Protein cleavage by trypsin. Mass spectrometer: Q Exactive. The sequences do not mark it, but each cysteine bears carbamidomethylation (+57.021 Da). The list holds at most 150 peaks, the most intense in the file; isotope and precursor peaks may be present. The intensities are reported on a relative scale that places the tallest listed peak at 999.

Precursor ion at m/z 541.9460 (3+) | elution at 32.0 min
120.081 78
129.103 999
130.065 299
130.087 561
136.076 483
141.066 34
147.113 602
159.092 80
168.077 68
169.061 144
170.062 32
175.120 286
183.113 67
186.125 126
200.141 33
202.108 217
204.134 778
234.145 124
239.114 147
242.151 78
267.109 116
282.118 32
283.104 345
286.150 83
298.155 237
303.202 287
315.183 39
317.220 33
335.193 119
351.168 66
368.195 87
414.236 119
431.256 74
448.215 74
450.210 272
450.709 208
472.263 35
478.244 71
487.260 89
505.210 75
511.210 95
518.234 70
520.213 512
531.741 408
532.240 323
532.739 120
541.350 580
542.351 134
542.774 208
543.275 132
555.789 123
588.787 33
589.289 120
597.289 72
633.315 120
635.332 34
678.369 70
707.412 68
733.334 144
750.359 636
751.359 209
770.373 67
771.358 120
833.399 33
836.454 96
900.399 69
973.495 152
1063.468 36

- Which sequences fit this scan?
  QGNITHHEYIQVGK, probability 0.99

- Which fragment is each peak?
  y_1 +K	147.113
y_2 +G	204.134
y_3 +V	303.202
y_4 +Q	431.256
y_6 +YI	707.412
y_7 +E	836.454
y_8 2+ +H	487.260
y_9 2+ +H	555.789
b_10 2+	597.289
y_1-H2O	129.103
y_1-NH3	130.087
y_2-H2O	186.125
y_4-NH3	414.236
b_2-H2O	168.077
b_2-NH3	169.061
b_3-H2O	282.118
b_3-NH3	283.104
b_6-H2O	633.315
b_7-H2O	770.373
b_7-NH3	771.358
b_8-NH3	900.399
b_8-H2O 2+	450.210
b_9-NH3	1063.468
b_9-H2O 2+	531.741
int. TH	239.114
int. IQ	242.151
int. HE	267.109
immonium Y	136.076
b_2-NH3 13C	170.062
b_8-H2O 2+ 13C	450.709
b_9-H2O 2+ 13C	532.240
b_9-H2O 2+ 13C2	532.739

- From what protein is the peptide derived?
  Callose synthase 10 (CALS10, Q9SJM0), residues 1415 to 1428; it is shared, with other genes numbering 2.